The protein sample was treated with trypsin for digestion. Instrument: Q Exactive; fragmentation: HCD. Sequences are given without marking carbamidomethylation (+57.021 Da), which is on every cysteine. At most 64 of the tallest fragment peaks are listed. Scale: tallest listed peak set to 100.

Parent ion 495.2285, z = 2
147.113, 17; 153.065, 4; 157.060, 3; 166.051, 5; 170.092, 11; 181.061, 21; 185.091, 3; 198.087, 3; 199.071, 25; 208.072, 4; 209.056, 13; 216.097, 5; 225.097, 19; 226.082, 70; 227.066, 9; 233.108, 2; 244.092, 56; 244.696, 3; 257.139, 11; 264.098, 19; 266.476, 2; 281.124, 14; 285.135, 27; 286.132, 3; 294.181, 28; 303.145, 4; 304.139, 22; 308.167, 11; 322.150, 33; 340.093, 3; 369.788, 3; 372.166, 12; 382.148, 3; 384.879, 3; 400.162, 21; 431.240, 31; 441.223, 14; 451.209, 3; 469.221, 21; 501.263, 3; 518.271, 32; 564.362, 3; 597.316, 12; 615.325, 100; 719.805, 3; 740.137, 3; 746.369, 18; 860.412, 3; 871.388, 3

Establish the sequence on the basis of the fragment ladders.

Precursor m/z 495.2285, charge 2+, neutral mass 988.442 Da.

y series, C-terminal end first, starting from the mass of water plus a proton (19.018):
y1 147.113: +128.095 = K
y2 294.181: +147.068 = F
y3 431.240: +137.059 = H
y4 518.271: +87.031 = S
y5 615.325: +97.054 = P
y6 746.369: +131.044 = M
y7 860.412: +114.043 = N
Remainder from the last y ion to MH+: 129.04 = E

The assignment is ENMPSHFK, and calculation gives its mass as 988.444 Da.

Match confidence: very strong
Assignments: 147.113 is y1 | 185.091 is int(PS) | 216.097 is a2 | 225.097 is int(SH) | 226.082 is b2-H2O | 227.066 is b2-NH3 | 244.092 is b2 | 257.139 is int(HF-CO) | 285.135 is int(HF) | 294.181 is y2 | 304.139 is int(PSH-H2O) | 308.167 is y5^2+ | 322.150 is int(PSH) | 372.166 is int(SHF) | 431.240 is y3 | 469.221 is int(PSHF) | 518.271 is y4 | 597.316 is y5-H2O | 615.325 is y5 | 746.369 is y6 | 860.412 is y7